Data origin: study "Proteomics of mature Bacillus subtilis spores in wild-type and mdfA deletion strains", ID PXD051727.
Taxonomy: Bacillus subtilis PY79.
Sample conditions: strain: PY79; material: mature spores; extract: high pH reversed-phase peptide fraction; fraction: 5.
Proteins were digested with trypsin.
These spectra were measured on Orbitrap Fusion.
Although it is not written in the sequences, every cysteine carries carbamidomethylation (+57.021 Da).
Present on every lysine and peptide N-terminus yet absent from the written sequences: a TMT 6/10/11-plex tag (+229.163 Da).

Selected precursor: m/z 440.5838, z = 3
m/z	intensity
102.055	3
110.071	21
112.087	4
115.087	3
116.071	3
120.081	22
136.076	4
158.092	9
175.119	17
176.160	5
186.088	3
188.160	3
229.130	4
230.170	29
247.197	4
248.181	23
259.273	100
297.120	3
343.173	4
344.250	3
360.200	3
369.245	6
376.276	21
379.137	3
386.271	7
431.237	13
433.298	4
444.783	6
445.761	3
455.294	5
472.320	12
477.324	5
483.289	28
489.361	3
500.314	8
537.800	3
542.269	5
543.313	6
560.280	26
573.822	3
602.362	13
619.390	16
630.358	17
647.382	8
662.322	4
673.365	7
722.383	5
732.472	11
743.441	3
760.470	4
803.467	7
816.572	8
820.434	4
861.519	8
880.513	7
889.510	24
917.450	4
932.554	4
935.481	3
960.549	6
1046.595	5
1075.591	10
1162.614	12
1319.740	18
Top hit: RNFIEANAR - 0.99
Modifications: only the fixed ones
Chemical formula: C54[13C]4H95N18[15N]O16
Mass error: -1.0 ppm
Matched intensity: 51%
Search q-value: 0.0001
Taxon: Bacillus subtilis
Neutral mass: 1318.730 Da
Fragment annotation: {"175.119": "y(1)", "360.200": "y(3)", "431.237": "y(4)", "560.280": "y(5)", "673.365": "y(6)", "820.434": "y(7)", "386.271": "b(1)", "500.314": "b(2)", "647.382": "b(3)", "760.470": "b(4)", "889.510": "b(5)", "960.549": "b(6)", "537.800": "b(7)++", "158.092": "y(1)-NH3", "229.130": "y(2)-NH3", "343.173": "y(3)-NH3", "542.269": "y(5)-H2O", "917.450": "y(8)-NH3", "483.289": "b(2)-NH3", "630.358": "b(3)-NH3", "743.441": "b(4)-NH3", "472.320": "a(2)", "619.390": "a(3)", "732.472": "a(4)", "861.519": "a(5)", "932.554": "a(6)", "1319.740": "prec", "102.055": "imm. E", "112.087": "imm. R-NH3", "120.081": "imm. F", "230.170": "cleaved tag"}